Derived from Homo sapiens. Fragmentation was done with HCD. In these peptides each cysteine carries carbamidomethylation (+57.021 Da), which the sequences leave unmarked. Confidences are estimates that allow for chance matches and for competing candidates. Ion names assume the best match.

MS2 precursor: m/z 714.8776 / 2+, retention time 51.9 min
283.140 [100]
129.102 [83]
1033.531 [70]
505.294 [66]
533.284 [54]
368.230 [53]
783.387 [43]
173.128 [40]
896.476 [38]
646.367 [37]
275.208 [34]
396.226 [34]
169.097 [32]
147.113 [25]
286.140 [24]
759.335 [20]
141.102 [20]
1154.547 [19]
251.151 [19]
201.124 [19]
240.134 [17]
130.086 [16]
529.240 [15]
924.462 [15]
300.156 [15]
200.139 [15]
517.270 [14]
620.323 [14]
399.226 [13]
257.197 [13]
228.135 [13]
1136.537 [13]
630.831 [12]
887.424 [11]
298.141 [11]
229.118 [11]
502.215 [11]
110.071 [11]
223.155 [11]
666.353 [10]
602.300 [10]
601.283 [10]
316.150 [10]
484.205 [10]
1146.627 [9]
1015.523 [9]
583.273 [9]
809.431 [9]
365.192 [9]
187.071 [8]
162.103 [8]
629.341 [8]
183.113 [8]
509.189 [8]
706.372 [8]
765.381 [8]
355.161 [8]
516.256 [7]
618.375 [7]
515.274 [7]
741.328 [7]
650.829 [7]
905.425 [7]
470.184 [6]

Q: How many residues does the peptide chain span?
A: Residue count: 12.

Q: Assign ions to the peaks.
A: y1 = 147.113, y2 = 275.208, y4 = 505.294, y5 = 620.323, y6 = 783.387, y7 = 896.476, y8 = 1033.531, y8 2+ = 517.270, y10 2+ = 630.831, y11 2+ = 666.353, b2 = 169.097, b3 = 283.140, b4 = 396.226, b5 = 533.284, b6 = 646.367, b7 = 809.431, b8 = 924.462, b10 = 1154.547, y1-H2O = 129.102, y1-NH3 = 130.086, y2-H2O = 257.197, y6-H2O = 765.381, y8-H2O = 1015.523, b5-H2O = 515.274, b5-NH3 = 516.256, b6-NH3 = 629.341, b10-H2O = 1136.537, a2 = 141.102, a4 = 368.230, a6 = 618.375, int. NI-CO = 200.139, int. IH-CO = 223.155, int. NI = 228.135, int. IH = 251.151, int. NIH = 365.192, int. YDTE = 509.189, int. HIYD = 529.240, imm. H = 110.071

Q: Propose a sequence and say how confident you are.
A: PANIHIYDTEKK (0.99)

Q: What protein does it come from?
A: Glycylpeptide N-tetradecanoyltransferase 1 (NMT1, P30419), residues 230 to 241.